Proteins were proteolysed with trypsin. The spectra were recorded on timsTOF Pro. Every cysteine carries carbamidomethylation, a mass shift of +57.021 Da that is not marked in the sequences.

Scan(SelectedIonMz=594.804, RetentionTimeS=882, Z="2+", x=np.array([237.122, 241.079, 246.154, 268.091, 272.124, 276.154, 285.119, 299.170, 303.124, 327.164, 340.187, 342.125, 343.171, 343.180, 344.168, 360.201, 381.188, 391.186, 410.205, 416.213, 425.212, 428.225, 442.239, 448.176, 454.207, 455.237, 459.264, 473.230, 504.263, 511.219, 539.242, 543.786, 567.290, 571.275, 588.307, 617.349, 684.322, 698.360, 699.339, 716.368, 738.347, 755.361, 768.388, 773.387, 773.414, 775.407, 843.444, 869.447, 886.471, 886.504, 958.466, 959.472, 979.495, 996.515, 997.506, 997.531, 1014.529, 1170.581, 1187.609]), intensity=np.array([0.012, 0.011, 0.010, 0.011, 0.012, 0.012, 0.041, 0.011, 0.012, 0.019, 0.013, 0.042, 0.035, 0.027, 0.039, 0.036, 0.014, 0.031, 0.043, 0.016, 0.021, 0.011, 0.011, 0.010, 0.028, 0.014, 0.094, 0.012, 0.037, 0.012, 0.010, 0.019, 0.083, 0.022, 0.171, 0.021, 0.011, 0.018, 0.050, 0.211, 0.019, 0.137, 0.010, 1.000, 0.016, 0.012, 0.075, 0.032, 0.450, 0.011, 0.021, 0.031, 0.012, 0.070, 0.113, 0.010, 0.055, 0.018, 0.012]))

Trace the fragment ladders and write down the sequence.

The 2+ precursor at m/z 594.804 corresponds to a neutral mass of 1187.593 Da.

The y ions, taken from the C-terminus, build up from water plus a proton (19.018):
y2 246.154: +227.136 = possibly A + R, or L/I + N, or Q + V
y3 360.201: +114.047 = N
y4 459.264: +99.063 = V
y5 588.307: +129.043 = E
y6 716.368: +128.061 = Q
y7 773.387: +57.019 = G
y8 886.471: +113.084 = L/I
y9 1014.529: +128.058 = Q
Delta (MH+ - last y): 174.07 = a mass that would fit S + S

b ladder from the N-terminus, baseline proton = 1.007:
b? 303.124: +302.117 = a stretch that the mass alone does not identify
b? 416.213: +113.089 = L/I
b? 473.230: +57.017 = G

Together the steps give {174.07}QLGQEVN{227.136}, with each open stretch written as its mass. Any L could be I.

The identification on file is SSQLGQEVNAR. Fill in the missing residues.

174.07: SS, 174.064 by calculation
227.136: AR, 227.138 by calculation
Its calculated mass is 1187.589 Da, and the precursor gives 1187.593.

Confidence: very high, 99%
Assigned peaks:
* 246.154 = y2
* 360.201 = y3
* 459.264 = y4
* 588.307 = y5
* 716.368 = y6
* 773.387 = y7
* 886.471 = y8
* 1014.529 = y9
* 303.124 = b3
* 416.213 = b4
* 473.230 = b5
* 343.171 = y3-NH3
* 442.239 = y4-NH3
* 571.275 = y5-NH3
* 698.360 = y6-H2O
* 699.339 = y6-NH3
* 869.447 = y8-NH3
* 996.515 = y9-H2O
* 997.506 = y9-NH3
* 285.119 = b3-H2O
* 299.170 = int. QLG
Probable second peptide in the scan: TKDPEIIDEK (2+, m/z 594.31): y2 276.154, y4 504.263, y5 617.349, y7 843.444, y8 958.466